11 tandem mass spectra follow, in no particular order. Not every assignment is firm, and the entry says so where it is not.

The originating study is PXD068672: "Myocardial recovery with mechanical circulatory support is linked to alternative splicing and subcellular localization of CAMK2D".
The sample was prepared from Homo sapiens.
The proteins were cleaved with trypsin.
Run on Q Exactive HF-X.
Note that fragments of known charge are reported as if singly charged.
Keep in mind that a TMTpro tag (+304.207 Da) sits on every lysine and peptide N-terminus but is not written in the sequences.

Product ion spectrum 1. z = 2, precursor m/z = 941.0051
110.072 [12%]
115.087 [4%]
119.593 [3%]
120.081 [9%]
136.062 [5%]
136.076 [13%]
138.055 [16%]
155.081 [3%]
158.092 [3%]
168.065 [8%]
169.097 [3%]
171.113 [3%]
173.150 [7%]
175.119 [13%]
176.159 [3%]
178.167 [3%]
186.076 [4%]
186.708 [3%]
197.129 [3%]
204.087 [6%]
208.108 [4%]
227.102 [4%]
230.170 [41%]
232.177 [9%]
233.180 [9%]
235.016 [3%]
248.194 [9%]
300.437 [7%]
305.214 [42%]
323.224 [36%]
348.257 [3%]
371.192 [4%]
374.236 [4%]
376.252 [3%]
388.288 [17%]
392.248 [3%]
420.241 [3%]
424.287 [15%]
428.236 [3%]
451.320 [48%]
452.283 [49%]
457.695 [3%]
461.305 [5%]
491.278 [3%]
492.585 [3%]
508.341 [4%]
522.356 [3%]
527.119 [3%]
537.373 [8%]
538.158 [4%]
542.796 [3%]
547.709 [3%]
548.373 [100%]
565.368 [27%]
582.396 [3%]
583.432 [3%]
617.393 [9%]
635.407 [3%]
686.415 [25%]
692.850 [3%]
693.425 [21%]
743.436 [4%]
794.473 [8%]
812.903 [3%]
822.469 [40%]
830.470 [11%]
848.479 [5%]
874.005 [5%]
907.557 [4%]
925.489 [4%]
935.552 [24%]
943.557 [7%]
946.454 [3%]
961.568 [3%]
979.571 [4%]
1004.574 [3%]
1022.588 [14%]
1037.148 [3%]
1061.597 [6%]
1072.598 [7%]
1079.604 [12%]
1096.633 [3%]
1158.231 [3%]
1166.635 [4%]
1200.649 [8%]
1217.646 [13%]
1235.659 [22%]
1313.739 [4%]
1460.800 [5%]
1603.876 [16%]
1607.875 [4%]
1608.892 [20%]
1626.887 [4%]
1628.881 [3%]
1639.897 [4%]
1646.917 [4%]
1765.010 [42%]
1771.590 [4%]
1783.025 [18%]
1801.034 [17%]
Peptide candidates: {"FIQELSGSS(ph)PK": "strong, 90%", "FIQELSGS(ph)SPK": "very weak, 5%"}
The peaks do not settle the modification site.
What each peak is, assuming the first: F immonium = 120.08, tag ion = 305.21, int IQE = 371.19, a1+ = 424.29, y1+ = 451.32, b1+ = 452.28, a2+ = 537.37, y2+ = 548.37, b2+ = 565.37, y3-H3PO4+ = 617.39, b3+ = 693.43, a4+ = 794.47, b4+ = 822.47, y6-H3PO4+ = 848.48, a5+ = 907.56, b5+ = 935.55, y6+ = 946.45, y7-H3PO4+ = 961.57, b6-H2O+ = 1004.57, b6+ = 1022.59, b7-H2O+ = 1061.60, b7+ = 1079.60, b8+ = 1166.64, b9-H3PO4+ = 1235.66

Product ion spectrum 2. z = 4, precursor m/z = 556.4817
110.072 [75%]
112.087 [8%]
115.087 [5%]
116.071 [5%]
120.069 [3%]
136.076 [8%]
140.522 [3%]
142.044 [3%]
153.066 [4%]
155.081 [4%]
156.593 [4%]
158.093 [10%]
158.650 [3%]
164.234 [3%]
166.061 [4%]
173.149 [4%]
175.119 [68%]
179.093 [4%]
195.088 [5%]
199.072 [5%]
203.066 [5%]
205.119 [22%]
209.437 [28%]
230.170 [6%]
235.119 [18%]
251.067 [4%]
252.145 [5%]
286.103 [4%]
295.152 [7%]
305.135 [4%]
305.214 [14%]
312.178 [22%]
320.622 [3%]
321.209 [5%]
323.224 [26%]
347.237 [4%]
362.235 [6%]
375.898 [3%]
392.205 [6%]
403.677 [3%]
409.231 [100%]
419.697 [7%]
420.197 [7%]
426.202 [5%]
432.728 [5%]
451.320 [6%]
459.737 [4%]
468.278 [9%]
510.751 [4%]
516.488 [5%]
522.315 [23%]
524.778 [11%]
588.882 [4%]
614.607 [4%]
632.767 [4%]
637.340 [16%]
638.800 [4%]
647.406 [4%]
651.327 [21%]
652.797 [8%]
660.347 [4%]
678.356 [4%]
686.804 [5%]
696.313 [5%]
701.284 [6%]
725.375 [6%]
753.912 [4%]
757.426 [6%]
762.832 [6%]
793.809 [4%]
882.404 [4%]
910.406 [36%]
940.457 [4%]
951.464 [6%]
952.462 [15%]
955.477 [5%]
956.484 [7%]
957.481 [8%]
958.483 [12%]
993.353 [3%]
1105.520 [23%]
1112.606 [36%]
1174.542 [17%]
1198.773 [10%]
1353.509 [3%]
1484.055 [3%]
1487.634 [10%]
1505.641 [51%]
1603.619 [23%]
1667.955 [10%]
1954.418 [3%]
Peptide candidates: {"GSSDGRGS(ph)DS(ph)ESDLPHR": "weak, 55%", "GSSDGRGS(ph)DSES(ph)DLPHR": "very weak, 25%", "GSSDGRGSDS(ph)ES(ph)DLPHR": "very weak, 15%"}
The peaks do not settle the modification site.
What each peak is, assuming the first: H immonium = 110.07, R-NH3 immonium = 112.09, y2++ = 156.59, y1-NH3+ = 158.09, y1+ = 175.12, int SD = 203.07, y3++ = 205.12, int PH = 235.12, y2-NH3+ = 295.15, tag ion = 305.21, y2+ = 312.18, b1+ = 362.24, y3-NH3+ = 392.21, y3+ = 409.23, b6++ = 432.73, y4+ = 522.32, y5+ = 637.34, b4+ = 651.33, b11-H3PO4++ = 701.28, b9-H3PO4+ = 1105.52, b13-H3PO4+ = 1603.62

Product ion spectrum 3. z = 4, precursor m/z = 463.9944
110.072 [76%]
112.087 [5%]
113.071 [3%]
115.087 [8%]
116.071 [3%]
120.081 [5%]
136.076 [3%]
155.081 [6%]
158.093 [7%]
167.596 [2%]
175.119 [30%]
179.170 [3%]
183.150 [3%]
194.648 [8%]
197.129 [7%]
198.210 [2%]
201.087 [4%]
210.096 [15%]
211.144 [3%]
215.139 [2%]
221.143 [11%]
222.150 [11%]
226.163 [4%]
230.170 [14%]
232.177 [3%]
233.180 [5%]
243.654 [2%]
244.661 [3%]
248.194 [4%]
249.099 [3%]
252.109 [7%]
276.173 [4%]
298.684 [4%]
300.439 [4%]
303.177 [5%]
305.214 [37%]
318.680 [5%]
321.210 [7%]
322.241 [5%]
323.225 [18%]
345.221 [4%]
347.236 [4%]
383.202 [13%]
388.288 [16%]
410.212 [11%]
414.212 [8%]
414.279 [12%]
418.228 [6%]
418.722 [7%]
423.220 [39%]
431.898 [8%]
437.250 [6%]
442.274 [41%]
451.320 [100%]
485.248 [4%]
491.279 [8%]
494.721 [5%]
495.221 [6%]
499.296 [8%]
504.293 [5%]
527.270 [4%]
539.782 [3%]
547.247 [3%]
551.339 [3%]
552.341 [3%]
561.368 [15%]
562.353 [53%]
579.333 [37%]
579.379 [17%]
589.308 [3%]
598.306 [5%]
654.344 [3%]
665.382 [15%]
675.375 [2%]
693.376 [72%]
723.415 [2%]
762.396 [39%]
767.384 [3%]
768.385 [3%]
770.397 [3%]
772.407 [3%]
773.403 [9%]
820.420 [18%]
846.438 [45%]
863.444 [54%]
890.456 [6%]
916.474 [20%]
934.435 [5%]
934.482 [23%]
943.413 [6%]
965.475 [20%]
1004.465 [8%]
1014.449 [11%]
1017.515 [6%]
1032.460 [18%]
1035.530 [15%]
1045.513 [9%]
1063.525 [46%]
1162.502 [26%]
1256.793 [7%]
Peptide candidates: {"HHNS(ph)TAELQK": "strong, 85%", "HHNST(ph)AELQK": "very weak, 10%"}
The peaks do not settle the modification site.
What each peak is, assuming the first: H immonium = 110.07, int AE = 201.09, y1++ = 226.16, int HN = 252.11, tag ion = 305.21, a1+ = 414.28, b1+ = 442.27, y1+ = 451.32, a2+ = 551.34, y2-H2O+ = 561.37, y2-NH3+ = 562.35, b2+ = 579.33, y2+ = 579.38, a3+ = 665.38, b3+ = 693.38, b4-H3PO4+ = 762.40, b5-H3PO4+ = 863.44, b6-H3PO4+ = 934.48, b5-H2O+ = 943.41, a6+ = 1004.47, b6-H2O+ = 1014.45, b6+ = 1032.46, b7-H3PO4+ = 1063.53

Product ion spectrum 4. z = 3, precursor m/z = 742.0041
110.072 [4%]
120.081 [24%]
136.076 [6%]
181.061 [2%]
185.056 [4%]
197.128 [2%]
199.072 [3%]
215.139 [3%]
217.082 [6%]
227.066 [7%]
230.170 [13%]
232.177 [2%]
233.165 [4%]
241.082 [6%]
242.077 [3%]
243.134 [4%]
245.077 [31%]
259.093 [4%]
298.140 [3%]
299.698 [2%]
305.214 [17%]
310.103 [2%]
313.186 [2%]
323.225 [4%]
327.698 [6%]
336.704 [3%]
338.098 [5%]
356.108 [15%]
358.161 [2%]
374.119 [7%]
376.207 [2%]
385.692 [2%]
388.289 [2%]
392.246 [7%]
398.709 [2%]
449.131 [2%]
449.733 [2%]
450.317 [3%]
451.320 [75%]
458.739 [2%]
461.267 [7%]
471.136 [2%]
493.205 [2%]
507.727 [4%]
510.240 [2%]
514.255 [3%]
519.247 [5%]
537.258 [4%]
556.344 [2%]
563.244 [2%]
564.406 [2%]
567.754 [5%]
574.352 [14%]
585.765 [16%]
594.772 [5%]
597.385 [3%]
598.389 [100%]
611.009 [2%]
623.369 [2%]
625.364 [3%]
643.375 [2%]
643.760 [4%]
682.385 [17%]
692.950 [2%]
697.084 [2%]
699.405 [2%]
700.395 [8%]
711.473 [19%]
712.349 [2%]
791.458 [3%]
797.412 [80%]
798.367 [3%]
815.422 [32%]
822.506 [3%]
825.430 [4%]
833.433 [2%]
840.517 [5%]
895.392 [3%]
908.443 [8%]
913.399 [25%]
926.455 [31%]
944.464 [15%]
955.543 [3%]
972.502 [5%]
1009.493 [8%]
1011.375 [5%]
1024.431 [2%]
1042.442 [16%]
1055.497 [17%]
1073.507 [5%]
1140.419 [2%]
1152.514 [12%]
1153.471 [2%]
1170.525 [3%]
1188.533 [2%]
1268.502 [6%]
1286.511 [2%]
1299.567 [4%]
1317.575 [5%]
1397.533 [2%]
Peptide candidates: {"SS(ph)LS(ph)GDEEDELFK": "very strong, 98%"}
What each peak is: F immonium = 120.08, y2++ = 299.70, tag ion = 305.21, int DEE-H2O = 356.11, int DEL = 358.16, int DEE = 374.12, b1+ = 392.25, y1+ = 451.32, b2-H3PO4+ = 461.27, b3-H3PO4+ = 574.35, y2+ = 598.39, y3+ = 711.47, b5-H3PO4+ = 798.37, y4-H2O+ = 822.51, y4+ = 840.52, b6-H3PO4+ = 913.40, y5+ = 955.54, b6+ = 1011.38, b7-H3PO4+ = 1042.44, b7+ = 1140.42, b9-H3PO4+ = 1286.51

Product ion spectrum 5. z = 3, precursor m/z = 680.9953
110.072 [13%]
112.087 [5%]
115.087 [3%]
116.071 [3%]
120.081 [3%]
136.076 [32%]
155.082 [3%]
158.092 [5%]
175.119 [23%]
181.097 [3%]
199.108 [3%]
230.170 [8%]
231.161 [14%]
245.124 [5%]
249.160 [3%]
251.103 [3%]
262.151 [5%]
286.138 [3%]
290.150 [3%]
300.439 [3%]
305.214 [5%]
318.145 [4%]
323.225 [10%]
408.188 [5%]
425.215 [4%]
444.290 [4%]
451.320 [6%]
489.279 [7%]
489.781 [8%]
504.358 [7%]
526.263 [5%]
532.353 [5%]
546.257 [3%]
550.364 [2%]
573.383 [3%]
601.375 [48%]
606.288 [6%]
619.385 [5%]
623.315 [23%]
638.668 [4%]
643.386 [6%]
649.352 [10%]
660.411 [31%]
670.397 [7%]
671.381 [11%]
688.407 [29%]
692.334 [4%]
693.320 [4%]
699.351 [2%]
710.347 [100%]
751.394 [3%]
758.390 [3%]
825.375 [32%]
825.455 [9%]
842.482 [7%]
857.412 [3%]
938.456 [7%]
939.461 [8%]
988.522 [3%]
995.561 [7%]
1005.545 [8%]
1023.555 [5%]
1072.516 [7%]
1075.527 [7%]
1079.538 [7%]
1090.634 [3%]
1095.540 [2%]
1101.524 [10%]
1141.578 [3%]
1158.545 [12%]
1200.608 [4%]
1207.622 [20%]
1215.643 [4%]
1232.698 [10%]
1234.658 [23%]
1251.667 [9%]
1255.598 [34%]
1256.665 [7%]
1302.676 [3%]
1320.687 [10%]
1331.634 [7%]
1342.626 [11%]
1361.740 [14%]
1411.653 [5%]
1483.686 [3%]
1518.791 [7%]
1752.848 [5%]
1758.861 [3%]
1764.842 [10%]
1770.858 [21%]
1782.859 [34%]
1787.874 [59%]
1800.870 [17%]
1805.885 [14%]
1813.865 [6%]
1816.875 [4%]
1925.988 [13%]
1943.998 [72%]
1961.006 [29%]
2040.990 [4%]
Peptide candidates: {"RASS(ph)PGYIDSPTYSR": "moderate, 70%", "RAS(ph)SPGYIDSPTYSR": "very weak, 30%"}
The peaks do not settle the modification site.
What each peak is, assuming the first: R-NH3 immonium = 112.09, Y immonium = 136.08, int PG = 155.08, y1-NH3+ = 158.09, y1+ = 175.12, int PT-H2O = 181.10, int PT = 199.11, b1++ = 231.16, y2-NH3+ = 245.12, int YS = 251.10, y2+ = 262.15, int SPT = 286.14, tag ion = 305.21, int PGY = 318.15, y3-NH3+ = 408.19, y3+ = 425.22, a2+ = 504.36, y4+ = 526.26, b2+ = 532.35, int PGYID = 546.26, b3-H2O+ = 601.38, y5-NH3+ = 606.29, b3+ = 619.39, y5+ = 623.32, b4-H3PO4+ = 688.41, y6-H2O+ = 692.33, y6-NH3+ = 693.32, y6+ = 710.35, y7+ = 825.38, b6-H3PO4+ = 842.48, y8+ = 938.46, y8+ isotope = 939.46, b7-H3PO4+ = 1005.55, y9+ = 1101.52, y10+ = 1158.55, y11+ = 1255.60, b10-H3PO4+ = 1320.69, b9+ = 1331.63, y13-H3PO4+ = 1411.65, b12-H3PO4+ = 1518.79

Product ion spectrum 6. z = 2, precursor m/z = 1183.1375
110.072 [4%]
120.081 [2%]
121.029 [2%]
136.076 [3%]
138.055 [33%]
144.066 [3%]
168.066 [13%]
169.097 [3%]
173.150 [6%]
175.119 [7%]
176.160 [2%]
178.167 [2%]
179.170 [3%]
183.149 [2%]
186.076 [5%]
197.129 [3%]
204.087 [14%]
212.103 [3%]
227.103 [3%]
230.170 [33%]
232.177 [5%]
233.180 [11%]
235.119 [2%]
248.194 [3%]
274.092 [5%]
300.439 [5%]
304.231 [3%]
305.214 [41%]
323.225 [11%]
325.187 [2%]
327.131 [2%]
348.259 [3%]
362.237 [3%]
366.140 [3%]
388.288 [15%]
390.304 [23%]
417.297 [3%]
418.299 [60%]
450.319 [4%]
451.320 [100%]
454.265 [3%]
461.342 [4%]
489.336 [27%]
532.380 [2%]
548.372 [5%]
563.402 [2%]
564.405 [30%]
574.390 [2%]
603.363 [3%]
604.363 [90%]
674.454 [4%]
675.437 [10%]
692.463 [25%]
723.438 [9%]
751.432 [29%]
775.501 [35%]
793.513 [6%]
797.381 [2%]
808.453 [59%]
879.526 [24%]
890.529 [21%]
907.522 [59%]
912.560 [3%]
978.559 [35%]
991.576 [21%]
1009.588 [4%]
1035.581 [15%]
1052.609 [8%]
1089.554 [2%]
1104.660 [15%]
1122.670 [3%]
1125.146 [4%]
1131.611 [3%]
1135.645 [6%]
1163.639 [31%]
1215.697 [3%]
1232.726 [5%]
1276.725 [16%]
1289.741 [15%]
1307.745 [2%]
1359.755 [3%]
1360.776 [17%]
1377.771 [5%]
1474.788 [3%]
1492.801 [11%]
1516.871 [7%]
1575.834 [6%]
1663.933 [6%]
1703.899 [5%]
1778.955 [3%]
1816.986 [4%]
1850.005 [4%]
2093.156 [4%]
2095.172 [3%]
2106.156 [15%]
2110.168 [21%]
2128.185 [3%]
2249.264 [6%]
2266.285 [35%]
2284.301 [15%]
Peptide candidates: {"LADFGVAGQLTDT(ph)QIK": "very strong, 99%"}
What each peak is: F immonium = 120.08, tag ion = 305.21, a1+ = 390.30, b1+ = 418.30, y1+ = 451.32, a2+ = 461.34, b2+ = 489.34, y2+ = 564.41, b3+ = 604.36, y3-H2O+ = 674.45, y3-NH3+ = 675.44, y3+ = 692.46, a4+ = 723.44, b4+ = 751.43, y4-H3PO4+ = 775.50, b5+ = 808.45, a6+ = 879.53, y5-H3PO4+ = 890.53, b6+ = 907.52, b7+ = 978.56, y6-H3PO4+ = 991.58, b8+ = 1035.58, y6+ = 1089.55, y7-H3PO4+ = 1104.66, a9+ = 1135.65, b9+ = 1163.64, y8-H3PO4+ = 1232.73, b10+ = 1276.73, y9-H3PO4+ = 1289.74, b11-H2O+ = 1359.76, y10-H3PO4+ = 1360.78, b11+ = 1377.77, b12-H2O+ = 1474.79, b12+ = 1492.80, y12-H3PO4+ = 1516.87, b13-H3PO4+ = 1575.83, y13-H3PO4+ = 1663.93, b14-H3PO4+ = 1703.90, y14-H3PO4+ = 1778.96, b15-H3PO4+ = 1816.99, y15-H3PO4+ = 1850.01

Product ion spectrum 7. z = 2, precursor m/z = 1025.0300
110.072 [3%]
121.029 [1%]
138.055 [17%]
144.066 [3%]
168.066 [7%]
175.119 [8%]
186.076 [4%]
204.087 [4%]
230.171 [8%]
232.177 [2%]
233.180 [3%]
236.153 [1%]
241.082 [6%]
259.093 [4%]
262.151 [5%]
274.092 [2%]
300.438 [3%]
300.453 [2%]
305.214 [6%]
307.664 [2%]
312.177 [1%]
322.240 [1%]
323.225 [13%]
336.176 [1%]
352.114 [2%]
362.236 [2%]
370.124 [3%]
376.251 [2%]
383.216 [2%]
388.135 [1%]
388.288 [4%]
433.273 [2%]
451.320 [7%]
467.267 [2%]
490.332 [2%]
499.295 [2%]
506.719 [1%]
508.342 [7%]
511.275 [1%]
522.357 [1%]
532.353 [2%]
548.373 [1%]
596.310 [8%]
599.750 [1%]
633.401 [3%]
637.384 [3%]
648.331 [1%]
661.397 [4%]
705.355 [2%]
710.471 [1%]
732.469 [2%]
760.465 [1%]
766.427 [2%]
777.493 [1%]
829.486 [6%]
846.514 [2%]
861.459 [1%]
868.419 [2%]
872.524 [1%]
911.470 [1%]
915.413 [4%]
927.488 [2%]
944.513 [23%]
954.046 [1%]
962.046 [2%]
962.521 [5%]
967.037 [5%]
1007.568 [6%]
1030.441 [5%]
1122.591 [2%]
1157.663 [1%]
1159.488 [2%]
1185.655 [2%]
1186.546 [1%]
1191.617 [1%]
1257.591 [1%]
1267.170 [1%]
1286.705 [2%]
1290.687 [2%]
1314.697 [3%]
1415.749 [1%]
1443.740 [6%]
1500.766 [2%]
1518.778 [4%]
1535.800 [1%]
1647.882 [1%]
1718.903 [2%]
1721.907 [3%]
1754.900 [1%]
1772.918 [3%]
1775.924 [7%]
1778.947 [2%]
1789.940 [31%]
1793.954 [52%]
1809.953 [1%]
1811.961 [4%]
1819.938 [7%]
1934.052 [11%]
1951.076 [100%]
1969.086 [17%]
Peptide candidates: {"AREVS(ph)DLQEEGK": "very strong, 99%"}
What each peak is: tag ion = 305.21, b1+ = 376.25, y1+ = 451.32, y2-H2O+ = 490.33, y2+ = 508.34, b2+ = 532.35, y8-H3PO4++ = 596.31, a3+ = 633.40, y3+ = 637.38, b3+ = 661.40, a4+ = 732.47, b4+ = 760.47, y4+ = 766.43, b5-H3PO4+ = 829.49, b6-H3PO4+ = 944.51, y6+ = 1007.57, y7+ = 1122.59, b8-H3PO4+ = 1185.66, y8-H3PO4+ = 1191.62, y9-H3PO4+ = 1290.69, b9-H3PO4+ = 1314.70, b10-H3PO4+ = 1443.74, b11-H3PO4+ = 1500.77

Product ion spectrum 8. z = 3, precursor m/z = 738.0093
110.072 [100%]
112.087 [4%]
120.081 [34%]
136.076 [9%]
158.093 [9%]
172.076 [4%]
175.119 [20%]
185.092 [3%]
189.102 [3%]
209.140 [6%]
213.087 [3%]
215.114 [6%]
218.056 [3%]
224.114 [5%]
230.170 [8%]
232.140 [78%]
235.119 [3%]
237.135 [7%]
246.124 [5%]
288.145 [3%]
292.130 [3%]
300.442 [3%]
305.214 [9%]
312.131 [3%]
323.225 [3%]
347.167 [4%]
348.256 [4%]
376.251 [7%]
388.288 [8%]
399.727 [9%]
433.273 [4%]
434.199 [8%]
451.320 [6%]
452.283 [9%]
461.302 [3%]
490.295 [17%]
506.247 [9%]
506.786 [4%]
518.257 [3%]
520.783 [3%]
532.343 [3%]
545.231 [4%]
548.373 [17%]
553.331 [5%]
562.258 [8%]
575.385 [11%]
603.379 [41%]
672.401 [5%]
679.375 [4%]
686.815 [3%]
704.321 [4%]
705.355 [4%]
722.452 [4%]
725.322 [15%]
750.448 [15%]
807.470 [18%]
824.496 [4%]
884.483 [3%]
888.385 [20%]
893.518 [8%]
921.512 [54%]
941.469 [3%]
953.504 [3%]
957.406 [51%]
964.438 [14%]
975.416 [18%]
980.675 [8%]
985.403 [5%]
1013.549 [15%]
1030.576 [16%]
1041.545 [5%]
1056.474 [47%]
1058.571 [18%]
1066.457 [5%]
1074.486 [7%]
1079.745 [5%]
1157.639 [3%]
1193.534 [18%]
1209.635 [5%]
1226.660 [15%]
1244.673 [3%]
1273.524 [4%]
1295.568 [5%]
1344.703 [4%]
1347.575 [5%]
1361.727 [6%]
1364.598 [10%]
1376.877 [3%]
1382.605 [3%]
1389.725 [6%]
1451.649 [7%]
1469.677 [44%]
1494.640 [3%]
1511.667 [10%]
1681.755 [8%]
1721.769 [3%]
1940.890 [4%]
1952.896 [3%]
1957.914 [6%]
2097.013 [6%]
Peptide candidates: {"AGGLFGNHVS(ph)YYQSDGR": "very strong, 99%"}
What each peak is: H immonium = 110.07, R-NH3 immonium = 112.09, F immonium = 120.08, Y immonium = 136.08, y1-NH3+ = 158.09, y1+ = 175.12, int HV-CO = 209.14, y2-NH3+ = 215.11, y2+ = 232.14, int HV = 237.14, int YQ = 292.13, tag ion = 305.21, y3+ = 347.17, a1+ = 348.26, b1+ = 376.25, b2+ = 433.27, y4+ = 434.20, b3+ = 490.30, b8-H2O++ = 520.78, y5-NH3+ = 545.23, y5+ = 562.26, a4+ = 575.39, b4+ = 603.38, parent-H3PO4+++ = 705.36, a5+ = 722.45, y6+ = 725.32, b5+ = 750.45, b6+ = 807.47, y7+ = 888.39, a7+ = 893.52, b7+ = 921.51, y8-H3PO4+ = 957.41, a8+ = 1030.58, b8-NH3+ = 1041.55, y9-H3PO4+ = 1056.47, b8+ = 1058.57, b9+ = 1157.64, y10-H3PO4+ = 1193.53, b10-H3PO4+ = 1226.66, y12-H3PO4+ = 1364.60, b11-H3PO4+ = 1389.73, y13-H3PO4+ = 1511.67

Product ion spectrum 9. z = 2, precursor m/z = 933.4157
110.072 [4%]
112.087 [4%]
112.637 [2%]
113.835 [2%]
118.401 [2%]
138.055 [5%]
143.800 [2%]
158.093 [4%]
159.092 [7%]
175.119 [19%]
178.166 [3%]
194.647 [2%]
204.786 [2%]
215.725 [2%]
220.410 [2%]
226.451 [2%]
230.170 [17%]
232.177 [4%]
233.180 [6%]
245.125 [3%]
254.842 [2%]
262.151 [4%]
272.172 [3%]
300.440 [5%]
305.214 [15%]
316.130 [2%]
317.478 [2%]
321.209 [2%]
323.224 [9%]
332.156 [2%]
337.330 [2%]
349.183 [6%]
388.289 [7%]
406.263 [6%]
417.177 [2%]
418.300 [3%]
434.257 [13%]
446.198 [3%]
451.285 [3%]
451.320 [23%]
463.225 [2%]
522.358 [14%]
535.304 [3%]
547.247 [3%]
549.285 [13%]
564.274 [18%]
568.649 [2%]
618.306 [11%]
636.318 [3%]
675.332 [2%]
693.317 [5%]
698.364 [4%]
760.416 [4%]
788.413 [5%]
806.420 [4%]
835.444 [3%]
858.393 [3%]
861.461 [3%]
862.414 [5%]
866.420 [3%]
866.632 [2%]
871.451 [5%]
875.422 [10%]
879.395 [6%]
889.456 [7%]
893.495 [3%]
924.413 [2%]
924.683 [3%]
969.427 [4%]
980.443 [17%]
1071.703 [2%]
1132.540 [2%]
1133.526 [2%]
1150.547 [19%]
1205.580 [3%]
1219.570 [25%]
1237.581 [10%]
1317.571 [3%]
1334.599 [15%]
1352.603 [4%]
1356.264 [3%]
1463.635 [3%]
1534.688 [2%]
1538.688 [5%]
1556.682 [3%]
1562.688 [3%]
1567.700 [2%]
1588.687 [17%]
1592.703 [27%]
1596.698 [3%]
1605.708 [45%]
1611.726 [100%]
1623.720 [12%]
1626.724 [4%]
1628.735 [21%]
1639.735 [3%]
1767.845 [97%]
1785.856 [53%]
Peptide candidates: {"EDS(ph)GITWETNSSR": "very strong, 99%"}
What each peak is: R-NH3 immonium = 112.09, y1-NH3+ = 158.09, W immonium = 159.09, y1+ = 175.12, y2-NH3+ = 245.13, y2+ = 262.15, tag ion = 305.21, y3-NH3+ = 332.16, y3+ = 349.18, a1+ = 406.26, int TWE = 417.18, b1+ = 434.26, y4-NH3+ = 446.20, y4+ = 463.23, y5-NH3+ = 547.25, b2+ = 549.29, y5+ = 564.27, b3-H3PO4+ = 618.31, b4-H3PO4+ = 675.33, y6+ = 693.32, b5-H3PO4+ = 788.41, y7+ = 879.40, b6-H3PO4+ = 889.46, parent-H2O++ = 924.41, b6-H2O+ = 969.43, y8+ = 980.44, y10-H2O+ = 1132.54, y10-NH3+ = 1133.53, y10+ = 1150.55, y11-H3PO4+ = 1219.57, y12-H3PO4+ = 1334.60

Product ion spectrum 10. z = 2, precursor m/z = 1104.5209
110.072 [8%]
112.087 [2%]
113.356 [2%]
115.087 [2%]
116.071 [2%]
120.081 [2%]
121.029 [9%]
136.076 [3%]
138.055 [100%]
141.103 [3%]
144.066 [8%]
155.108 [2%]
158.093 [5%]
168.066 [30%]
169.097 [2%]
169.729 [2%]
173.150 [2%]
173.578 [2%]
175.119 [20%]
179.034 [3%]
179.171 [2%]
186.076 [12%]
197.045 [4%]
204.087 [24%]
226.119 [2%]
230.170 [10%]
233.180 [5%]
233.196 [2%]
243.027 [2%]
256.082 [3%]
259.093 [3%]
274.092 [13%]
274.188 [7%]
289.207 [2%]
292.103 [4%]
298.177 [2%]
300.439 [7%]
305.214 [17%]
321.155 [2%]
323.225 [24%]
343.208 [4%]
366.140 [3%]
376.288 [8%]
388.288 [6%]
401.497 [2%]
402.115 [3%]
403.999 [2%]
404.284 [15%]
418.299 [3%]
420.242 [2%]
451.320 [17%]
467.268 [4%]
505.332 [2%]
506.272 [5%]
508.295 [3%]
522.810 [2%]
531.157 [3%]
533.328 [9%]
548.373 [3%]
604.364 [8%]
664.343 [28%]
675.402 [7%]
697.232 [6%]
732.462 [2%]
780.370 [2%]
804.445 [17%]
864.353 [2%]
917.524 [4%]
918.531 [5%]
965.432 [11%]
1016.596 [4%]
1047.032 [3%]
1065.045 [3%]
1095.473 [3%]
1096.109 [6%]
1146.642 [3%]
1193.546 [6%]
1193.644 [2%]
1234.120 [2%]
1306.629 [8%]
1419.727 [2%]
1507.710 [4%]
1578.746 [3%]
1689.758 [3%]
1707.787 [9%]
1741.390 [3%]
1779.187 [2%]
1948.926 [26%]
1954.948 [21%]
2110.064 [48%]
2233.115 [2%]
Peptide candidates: {"VEAAEIVEGEDSAYS(ph)VR": "very strong, 98%"}
What each peak is: R-NH3 immonium = 112.09, Y immonium = 136.08, y1-NH3+ = 158.09, y1+ = 175.12, y2+ = 274.19, tag ion = 305.21, y3-H3PO4+ = 343.21, a1+ = 376.29, b1+ = 404.28, a2+ = 505.33, y4-H3PO4+ = 506.27, b2+ = 533.33, b3+ = 604.36, y6-H3PO4+ = 664.34, b4+ = 675.40, b5+ = 804.45, b6+ = 917.52, y9-H3PO4+ = 965.43, b7+ = 1016.60, y11-H3PO4+ = 1193.55, y12-H3PO4+ = 1306.63

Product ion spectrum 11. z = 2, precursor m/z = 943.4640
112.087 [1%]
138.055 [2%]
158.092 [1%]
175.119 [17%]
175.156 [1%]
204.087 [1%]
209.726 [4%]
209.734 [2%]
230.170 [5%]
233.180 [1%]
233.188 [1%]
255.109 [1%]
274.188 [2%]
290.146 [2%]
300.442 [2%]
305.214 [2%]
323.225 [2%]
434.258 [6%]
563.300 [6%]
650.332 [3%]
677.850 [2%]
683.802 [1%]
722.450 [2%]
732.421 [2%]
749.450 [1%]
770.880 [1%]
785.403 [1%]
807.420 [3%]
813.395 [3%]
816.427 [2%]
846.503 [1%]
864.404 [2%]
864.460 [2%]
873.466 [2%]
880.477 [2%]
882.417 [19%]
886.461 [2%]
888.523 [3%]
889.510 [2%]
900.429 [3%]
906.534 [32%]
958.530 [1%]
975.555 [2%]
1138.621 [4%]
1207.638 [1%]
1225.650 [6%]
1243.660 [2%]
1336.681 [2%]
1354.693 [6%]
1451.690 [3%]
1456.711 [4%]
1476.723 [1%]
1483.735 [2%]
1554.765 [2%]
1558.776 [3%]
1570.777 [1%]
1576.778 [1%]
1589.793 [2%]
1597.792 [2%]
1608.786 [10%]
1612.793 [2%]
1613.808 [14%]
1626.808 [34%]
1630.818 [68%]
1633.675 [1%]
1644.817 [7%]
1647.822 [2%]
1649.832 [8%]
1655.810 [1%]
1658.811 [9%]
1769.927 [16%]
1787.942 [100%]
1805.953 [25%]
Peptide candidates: {"EESYS(ph)PSKDR": "very strong, 98%"}
What each peak is: R-NH3 immonium = 112.09, y1-NH3+ = 158.09, y1+ = 175.12, y2+ = 290.15, tag ion = 305.21, b1+ = 434.26, b2+ = 563.30, b3+ = 650.33, y9-H3PO4++ = 677.85, y3+ = 722.45, int PSKD = 732.42, a4+ = 785.40, b9-H3PO4++ = 807.42, b4+ = 813.40, b5-H3PO4+ = 882.42, y5-H2O+ = 888.52, y5-NH3+ = 889.51, y5+ = 906.53, y6-H3PO4+ = 975.56, y7-H3PO4+ = 1138.62, y8-H3PO4+ = 1225.65, y9-H3PO4+ = 1354.69